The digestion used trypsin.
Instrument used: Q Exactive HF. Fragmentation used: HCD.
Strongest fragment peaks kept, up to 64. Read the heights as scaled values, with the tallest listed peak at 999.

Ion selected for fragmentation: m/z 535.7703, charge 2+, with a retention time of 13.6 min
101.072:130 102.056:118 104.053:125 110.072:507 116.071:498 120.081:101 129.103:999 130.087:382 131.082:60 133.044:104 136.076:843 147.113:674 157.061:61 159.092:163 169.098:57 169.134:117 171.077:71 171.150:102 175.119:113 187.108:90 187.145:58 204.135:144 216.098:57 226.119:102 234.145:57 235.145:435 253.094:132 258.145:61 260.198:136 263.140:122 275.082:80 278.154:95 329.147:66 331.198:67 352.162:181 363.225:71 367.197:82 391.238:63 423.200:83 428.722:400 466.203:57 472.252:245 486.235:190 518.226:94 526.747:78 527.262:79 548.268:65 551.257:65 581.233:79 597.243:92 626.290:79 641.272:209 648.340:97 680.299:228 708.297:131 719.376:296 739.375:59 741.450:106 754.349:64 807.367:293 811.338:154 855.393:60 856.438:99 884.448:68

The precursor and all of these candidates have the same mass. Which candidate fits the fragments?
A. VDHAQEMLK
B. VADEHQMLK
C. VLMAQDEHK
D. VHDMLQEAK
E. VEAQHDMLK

A fits best. Matches (b and y ions) = 13 for A, 6 for B, 2 for C, 4 for D and 6 for E.

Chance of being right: 99%
Peak assignments:
101.072: Imm-Q
102.056: Imm-E
104.053: Imm-M
110.072: Imm-H
129.103: y1-H2O
130.087: y1-NH3
147.113: y1
187.108: a2
260.198: y2
329.147: int AQE
352.162: b3
391.238: y3
423.200: b4
428.722: y7++
466.203: int HAQE
486.235: y8++
527.262: parent-NH3++
551.257: b5
648.340: y5
680.299: b6
719.376: y6
811.338: b7
856.438: y7